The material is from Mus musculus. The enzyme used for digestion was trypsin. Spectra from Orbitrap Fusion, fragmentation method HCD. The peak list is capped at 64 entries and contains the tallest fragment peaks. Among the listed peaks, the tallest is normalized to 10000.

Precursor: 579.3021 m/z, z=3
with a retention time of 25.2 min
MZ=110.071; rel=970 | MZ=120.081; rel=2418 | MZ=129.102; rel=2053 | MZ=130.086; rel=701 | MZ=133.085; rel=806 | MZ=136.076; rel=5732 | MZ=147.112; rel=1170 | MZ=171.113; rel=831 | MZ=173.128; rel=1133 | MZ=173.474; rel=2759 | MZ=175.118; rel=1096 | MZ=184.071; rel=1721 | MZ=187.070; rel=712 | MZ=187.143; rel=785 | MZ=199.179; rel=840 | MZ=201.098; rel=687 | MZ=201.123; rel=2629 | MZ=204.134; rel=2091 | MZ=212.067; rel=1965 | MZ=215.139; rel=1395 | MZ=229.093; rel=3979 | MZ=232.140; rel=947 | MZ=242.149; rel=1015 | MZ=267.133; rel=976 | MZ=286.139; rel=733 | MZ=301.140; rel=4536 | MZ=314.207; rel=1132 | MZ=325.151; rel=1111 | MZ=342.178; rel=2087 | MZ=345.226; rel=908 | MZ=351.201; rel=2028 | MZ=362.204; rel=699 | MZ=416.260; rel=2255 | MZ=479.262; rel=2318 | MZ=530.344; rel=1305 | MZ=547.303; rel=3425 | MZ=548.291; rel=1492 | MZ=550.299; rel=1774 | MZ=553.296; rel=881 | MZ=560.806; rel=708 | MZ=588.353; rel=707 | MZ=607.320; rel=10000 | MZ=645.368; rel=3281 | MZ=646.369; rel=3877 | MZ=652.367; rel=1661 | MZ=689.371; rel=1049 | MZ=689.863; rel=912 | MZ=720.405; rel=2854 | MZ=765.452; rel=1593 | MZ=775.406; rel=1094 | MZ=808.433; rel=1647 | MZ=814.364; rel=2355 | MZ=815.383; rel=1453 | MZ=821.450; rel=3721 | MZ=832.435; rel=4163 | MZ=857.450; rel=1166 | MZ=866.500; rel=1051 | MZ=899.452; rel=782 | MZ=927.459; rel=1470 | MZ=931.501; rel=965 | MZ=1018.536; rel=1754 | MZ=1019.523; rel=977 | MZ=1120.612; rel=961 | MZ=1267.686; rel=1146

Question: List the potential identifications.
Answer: IGSSMK[+114.0429]SVGEVMAIGR
Match probability: 90%
Could also be: n/a

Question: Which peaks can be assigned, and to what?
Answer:
y1 +R 175.118
y2 +G 232.140
y3 +I 345.226
y4 +A 416.260
y5 +M 547.303
y6 +V 646.369
y7 +E 775.406
y8 +G 832.435
y9 +V 931.501
y10 +S 1018.536
b2 +IG 171.113